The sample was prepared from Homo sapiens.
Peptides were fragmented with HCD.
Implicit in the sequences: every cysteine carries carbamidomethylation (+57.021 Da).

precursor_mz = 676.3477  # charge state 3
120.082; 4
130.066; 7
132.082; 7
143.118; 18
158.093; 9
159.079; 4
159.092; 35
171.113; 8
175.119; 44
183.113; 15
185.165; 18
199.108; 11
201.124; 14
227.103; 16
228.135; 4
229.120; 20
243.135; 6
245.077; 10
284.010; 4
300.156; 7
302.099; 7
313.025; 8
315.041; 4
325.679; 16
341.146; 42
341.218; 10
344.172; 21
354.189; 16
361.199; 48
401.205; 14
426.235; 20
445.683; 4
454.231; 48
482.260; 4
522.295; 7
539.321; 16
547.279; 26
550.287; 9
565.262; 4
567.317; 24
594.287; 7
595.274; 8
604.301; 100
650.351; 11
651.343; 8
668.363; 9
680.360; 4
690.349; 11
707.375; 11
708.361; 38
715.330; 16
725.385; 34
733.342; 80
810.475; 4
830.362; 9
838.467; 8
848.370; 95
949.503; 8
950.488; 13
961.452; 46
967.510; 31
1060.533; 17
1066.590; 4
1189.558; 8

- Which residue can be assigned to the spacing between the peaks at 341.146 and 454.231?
  The match is leucine or isoleucine (L/I): gap 113.085, residue mass 113.084.

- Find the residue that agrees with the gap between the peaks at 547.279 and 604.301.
  A residue mass of 57.021, that of glycine (G), matches the observed gap of 57.022.

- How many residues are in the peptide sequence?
  17 residues.

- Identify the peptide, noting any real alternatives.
  PENLITGIEVIDEGWWR
Assignment confidence: 99%

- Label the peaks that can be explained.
  y4 at 604.301, y6 at 848.370, y5 at 733.342, y2 at 361.199, b4 at 454.231, y7 at 961.452, y1 at 175.119, b3 at 341.146, b7-NH3 at 708.361, imm(W) at 159.092, b7 at 725.385, b9 at 967.510, y3 at 547.279, b5 at 567.317, y2-NH3 at 344.172, int EV at 229.120, a4 at 426.235, int GI-CO at 143.118, y8 at 1060.533, a5 at 539.321, y5-H2O at 715.330, b2 at 227.103, int TGIE at 401.205, int EV-CO at 201.124, b9-NH3 at 950.488, b7-H2O at 707.375, b6-H2O at 650.351, a2 at 199.108, int DE at 245.077, int NLI at 341.218, y1-NH3 at 158.093, b5-NH3 at 550.287, y6-H2O at 830.362, b6 at 668.363, int GI at 171.113, b6-NH3 at 651.343, y9 at 1189.558, b8 at 838.467, b9-H2O at 949.503, int GIE at 300.156, int DEG at 302.099, int IE at 243.135, a8 at 810.475, int NL at 228.135, b10 at 1066.590, int TG at 159.079

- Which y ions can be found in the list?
  y1, y2, y3, y4, y5, y6, y7, y8 and y9.

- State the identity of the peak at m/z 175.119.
  The ion at m/z 175.119 is y1, corresponding to the last residue (R), charge 1+.

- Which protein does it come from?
  Drebrin-like protein (DBNL, Q9UJU6), residues 394 to 410.